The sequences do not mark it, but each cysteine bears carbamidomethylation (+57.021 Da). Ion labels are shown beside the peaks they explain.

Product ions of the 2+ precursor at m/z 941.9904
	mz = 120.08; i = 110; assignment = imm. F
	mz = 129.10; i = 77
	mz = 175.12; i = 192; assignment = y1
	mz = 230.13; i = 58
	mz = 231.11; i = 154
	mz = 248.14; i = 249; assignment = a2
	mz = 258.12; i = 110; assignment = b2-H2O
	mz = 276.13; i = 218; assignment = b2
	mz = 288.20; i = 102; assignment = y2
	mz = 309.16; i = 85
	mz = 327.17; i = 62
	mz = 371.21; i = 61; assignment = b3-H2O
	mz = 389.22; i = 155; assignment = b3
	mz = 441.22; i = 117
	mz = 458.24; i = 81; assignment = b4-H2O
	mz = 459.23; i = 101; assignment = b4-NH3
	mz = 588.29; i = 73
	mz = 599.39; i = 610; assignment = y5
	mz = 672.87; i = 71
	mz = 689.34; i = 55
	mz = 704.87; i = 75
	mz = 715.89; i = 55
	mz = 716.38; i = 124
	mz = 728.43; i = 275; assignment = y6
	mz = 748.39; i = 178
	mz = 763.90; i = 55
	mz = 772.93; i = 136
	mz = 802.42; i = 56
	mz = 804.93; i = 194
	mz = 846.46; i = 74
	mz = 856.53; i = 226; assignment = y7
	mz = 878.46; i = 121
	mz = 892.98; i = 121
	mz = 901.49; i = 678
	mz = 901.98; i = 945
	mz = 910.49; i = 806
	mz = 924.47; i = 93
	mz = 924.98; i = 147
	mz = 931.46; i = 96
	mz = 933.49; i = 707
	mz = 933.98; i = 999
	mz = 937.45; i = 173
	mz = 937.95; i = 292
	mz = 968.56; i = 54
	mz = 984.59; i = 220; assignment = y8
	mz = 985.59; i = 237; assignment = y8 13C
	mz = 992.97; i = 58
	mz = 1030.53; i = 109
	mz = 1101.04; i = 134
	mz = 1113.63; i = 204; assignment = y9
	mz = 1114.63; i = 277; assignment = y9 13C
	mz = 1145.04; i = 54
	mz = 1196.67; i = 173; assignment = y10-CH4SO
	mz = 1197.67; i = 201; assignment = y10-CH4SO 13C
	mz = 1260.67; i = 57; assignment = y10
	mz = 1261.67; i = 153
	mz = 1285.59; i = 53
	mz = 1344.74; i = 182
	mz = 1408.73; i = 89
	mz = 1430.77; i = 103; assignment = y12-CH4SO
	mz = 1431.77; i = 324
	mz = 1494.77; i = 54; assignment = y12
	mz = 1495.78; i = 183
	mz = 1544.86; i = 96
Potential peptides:
1. QFLSFM(+15.99)EQKEPTILR (prob. 0.99)
Calculated monoisotopic mass: 1881.9659 Da
Error: +0.2 ppm
Explained intensity: 32%
Backbone bonds with an ion: 10 of 14
Source protein: EF-hand domain-containing protein (KIW84_065015, A0A9D4WFK9)
Location: 416-430
Protein's organism: Pisum sativum
Measured neutral mass: 1881.966 Da
Order taken from the database: Q1-F2, S4-F5, P11-I13

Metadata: The sample under study is from Lathyrus oleraceus. Experimental condition: material: chloroplast membrane fraction; extract: sucrose gradient membrane fraction, in-gel tryptic digest. Protein cleavage by trypsin. Spectrometer: Orbitrap Eclipse.